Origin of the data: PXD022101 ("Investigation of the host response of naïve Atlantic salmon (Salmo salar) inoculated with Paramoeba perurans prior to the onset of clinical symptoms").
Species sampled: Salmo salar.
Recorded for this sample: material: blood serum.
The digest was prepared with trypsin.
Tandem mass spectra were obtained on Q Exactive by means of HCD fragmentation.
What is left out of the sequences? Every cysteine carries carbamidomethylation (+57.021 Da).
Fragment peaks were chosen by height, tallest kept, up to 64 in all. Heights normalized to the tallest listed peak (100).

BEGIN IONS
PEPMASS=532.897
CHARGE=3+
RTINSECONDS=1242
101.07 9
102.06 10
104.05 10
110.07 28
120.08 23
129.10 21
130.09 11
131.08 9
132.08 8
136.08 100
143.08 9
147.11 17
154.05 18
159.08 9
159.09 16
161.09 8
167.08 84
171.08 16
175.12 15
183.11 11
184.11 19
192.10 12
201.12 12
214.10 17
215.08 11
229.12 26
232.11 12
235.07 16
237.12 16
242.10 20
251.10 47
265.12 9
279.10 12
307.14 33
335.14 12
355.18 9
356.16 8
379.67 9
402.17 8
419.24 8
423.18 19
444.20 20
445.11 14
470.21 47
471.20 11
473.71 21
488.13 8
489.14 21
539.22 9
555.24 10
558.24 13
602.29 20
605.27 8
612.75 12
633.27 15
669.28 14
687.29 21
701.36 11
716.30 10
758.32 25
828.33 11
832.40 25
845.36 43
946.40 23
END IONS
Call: QMLDYTSAENHCK
Posterior probability: 99%
Runners-up: none found
Modifications: only the fixed ones
Matched intensity: 62%
Cleavages seen: 10 of 12
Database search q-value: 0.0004
Source protein: Lectin (LOC106597314, A0A1S3QVR5)
Position in protein: 59-71
Species: Salmo salar
Peaks accounted for:
- 101.07: a1
- 102.06: immonium E
- 104.05: immonium M
- 110.07: immonium H
- 129.10: y1-H2O
- 130.09: y1-NH3
- 131.08: int SA-CO
- 136.08: immonium Y
- 147.11: y1
- 159.08: int SA
- 201.12: int LD-CO
- 229.12: int LD
- 232.11: a2
- 237.12: int YT-CO
- 242.10: b2-H2O
- 251.10: int DY-CO
- 265.12: int YT
- 279.10: int DY
- 307.14: y2
- 335.14: y5-H2O^2
- 355.18: b3-H2O
- 356.16: b3-NH3
- 379.67: y6^2
- 423.18: y7^2
- 444.20: y3
- 470.21: b4-H2O
- 473.71: y8^2
- 555.24: y9^2
- 558.24: y4
- 612.75: y10^2
- 633.27: b5-H2O
- 687.29: y5
- 758.32: y6
- 828.33: y7-NH3
- 845.36: y7
- 946.40: y8